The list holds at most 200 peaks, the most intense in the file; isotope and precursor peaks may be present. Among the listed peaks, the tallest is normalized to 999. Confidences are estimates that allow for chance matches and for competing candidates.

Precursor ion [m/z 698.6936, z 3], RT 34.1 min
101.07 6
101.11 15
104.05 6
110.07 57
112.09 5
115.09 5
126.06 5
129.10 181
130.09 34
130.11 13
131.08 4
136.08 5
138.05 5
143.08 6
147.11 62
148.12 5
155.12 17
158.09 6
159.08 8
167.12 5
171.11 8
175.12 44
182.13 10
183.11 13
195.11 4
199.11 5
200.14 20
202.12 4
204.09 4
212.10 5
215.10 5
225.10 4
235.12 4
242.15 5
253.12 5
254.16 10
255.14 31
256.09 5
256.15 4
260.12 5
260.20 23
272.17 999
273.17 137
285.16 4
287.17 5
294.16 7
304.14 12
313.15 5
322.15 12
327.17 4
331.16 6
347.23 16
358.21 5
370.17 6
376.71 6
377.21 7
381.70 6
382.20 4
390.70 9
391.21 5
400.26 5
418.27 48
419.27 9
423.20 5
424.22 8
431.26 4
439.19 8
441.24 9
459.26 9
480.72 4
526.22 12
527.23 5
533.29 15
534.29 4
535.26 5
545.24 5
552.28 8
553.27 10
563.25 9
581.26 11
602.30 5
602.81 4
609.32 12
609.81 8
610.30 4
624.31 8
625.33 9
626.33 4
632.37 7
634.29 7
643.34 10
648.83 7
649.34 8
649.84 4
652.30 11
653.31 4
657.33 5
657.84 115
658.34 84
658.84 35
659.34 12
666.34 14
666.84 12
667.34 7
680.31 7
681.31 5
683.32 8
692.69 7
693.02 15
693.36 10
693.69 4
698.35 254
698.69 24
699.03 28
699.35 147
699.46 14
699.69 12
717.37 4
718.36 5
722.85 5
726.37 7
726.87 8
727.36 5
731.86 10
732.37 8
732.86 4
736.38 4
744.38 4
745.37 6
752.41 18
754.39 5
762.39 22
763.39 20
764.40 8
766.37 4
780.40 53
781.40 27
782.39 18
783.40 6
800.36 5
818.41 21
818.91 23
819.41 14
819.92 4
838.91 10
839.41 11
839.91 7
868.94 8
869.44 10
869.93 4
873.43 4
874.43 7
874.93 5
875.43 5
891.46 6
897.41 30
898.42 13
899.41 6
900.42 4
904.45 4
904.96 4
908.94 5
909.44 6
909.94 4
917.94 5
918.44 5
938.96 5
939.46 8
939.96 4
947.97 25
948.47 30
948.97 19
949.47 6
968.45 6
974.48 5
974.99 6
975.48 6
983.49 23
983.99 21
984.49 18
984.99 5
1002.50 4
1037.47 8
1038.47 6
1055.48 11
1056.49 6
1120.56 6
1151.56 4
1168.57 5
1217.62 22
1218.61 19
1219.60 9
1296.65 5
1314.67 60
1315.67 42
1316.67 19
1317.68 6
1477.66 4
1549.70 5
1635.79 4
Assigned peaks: 101.07 is immonium Q, 101.11 is a1, 104.05 is immonium M, 110.07 is immonium H, 129.10 is y1-H2O, 130.09 is y1-NH3, 130.11 is y1-H2O M+1, 147.11 is y1, 148.12 is y1 M+1, 182.13 is b2-H2O, 183.11 is b2-NH3, 200.14 is b2, 260.12 is internal SAT, 260.20 is y2, 287.17 is b3, 304.14 is internal PSH-H2O, 322.15 is internal PSH, 327.17 is internal PTQ, 331.16 is internal ASAT, 347.23 is y3, 358.21 is b4, 381.70 is b8-H2O++, 382.20 is b8-H2O++ M+1, 390.70 is b8++, 391.21 is b8++ M+1, 400.26 is y4-H2O, 418.27 is y4, 419.27 is y4 M+1, 423.20 is internal TPSH, 424.22 is internal PPTQ, 431.26 is a5, 441.24 is b5-H2O, 459.26 is b5, 533.29 is y5, 534.29 is y5 M+1, 552.28 is y10-NH3++, 602.30 is b12++, 602.81 is b12++ M+1, 609.32 is y11++, 609.81 is y11++ M+1, 625.33 is b7-H2O, 632.37 is y6, 643.34 is b7, 648.83 is y12-H2O++, 649.34 is y12-H2O++ M+1, 649.84 is y12-H2O++ M+2, 657.33 is b13-H2O++, 657.84 is y12++, 658.34 is y12++ M+1, 658.84 is y12++ M+2, 659.34 is y12++ M+3, 666.34 is b13++, 666.84 is b13++ M+1, 667.34 is b13++ M+2, 683.32 is internal PPTQQM, 692.69 is parent-H2O+++, 693.02 is parent-NH3+++, 693.36 is parent-NH3+++ M+1, 693.69 is parent-NH3+++ M+2, 717.37 is y13-H2O++, 722.85 is b14-H2O++, 726.37 is y13++, 726.87 is y13++ M+1, 731.86 is b14++, 752.41 is a8, 762.39 is b8-H2O, 763.39 is b8-H2O M+1, 764.40 is b8-H2O M+2, 780.40 is b8, 781.40 is b8 M+1, 818.41 is y15++, 818.91 is y15++ M+1, 819.41 is y15++ M+2, 819.92 is y15++ M+3, 838.91 is b16++, 839.41 is b16++ M+1, 839.91 is b16++ M+2, 868.94 is y16++, 869.44 is y16++ M+1, 869.93 is y16++ M+2, 874.43 is b17++, 874.93 is b17++ M+1, 875.43 is b17++ M+2, 891.46 is y8, 904.45 is y17++, 908.94 is b18-H2O++, 909.44 is b18-H2O++ M+1, 909.94 is b18-H2O++ M+2, 917.94 is b18++, 918.44 is b18++ M+1, 938.96 is y18-H2O++, 939.46 is y18-NH3++, 939.96 is y18-NH3++ M+1, 947.97 is y18++, 948.47 is y18++ M+1, 948.97 is y18++ M+2, 949.47 is y18++ M+3, 974.48 is b19++, 974.99 is b19++ M+1, 975.48 is b19++ M+2, 983.49 is y19++, 983.99 is y19++ M+1, 984.49 is y19++ M+2, 984.99 is y19++ M+3, 1002.50 is y9-NH3, 1120.56 is y10, 1217.62 is y11, 1296.65 is y12-H2O, 1314.67 is y12, 1315.67 is y12 M+1, 1316.67 is y12 M+2, 1317.68 is y12 M+3
Proposed peptide: KASATPSHPPTQQMVDASIK
Est. probability: 0.99
Alternative assignments: none in contention
Formula: C89H148N26O30S
Precursor error: +0.7 ppm
Cleavages seen: 17 of 19
Observed mass: 2093.059 Da

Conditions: The sample is from Drosophila melanogaster. The digesting enzyme was trypsin. The measurements used Q Exactive as the mass spectrometer and HCD for fragmentation.